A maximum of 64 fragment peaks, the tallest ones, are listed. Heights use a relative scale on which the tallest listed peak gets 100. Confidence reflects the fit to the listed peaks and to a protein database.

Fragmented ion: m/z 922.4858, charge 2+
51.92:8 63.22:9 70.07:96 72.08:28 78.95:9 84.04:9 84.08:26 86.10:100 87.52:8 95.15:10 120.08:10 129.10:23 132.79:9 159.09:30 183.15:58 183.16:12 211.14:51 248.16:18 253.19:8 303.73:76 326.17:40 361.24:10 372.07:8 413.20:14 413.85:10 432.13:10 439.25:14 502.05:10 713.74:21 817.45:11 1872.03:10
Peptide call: LPIDSWVTDGVNWLTK (prob. 90%)
Calculated mass: 1842.9516 Da; Mass error: +3.0 ppm; Matched intensity: 69%; Bond coverage: 5 of 15; Order not shown by the fragments: L1-P2, I3-D4, S5-D9, G10-W13, T15-K16
Assignments:
248.16	y2
361.24	y3
817.45	y7
211.14	b2
439.25	b4
129.10	y1-18
183.15	a2
326.17	internal PID
413.20	internal PIDS
70.07	Imm-P
72.08	Imm-V
84.08	Imm-K-17
86.10	Imm-L/I
159.09	Imm-W

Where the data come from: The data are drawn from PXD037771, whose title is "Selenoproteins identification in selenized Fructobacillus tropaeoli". Sample organism: Fructobacillus tropaeoli. Experimental condition: strain: CRL 2034; material: cell-free extract; medium: MRSf; time: 24 h growth; extract: size-exclusion chromatography selenium peak fraction, trypsin digest. The proteins were cleaved with trypsin. Run on Q Exactive HF, fragmented with HCD.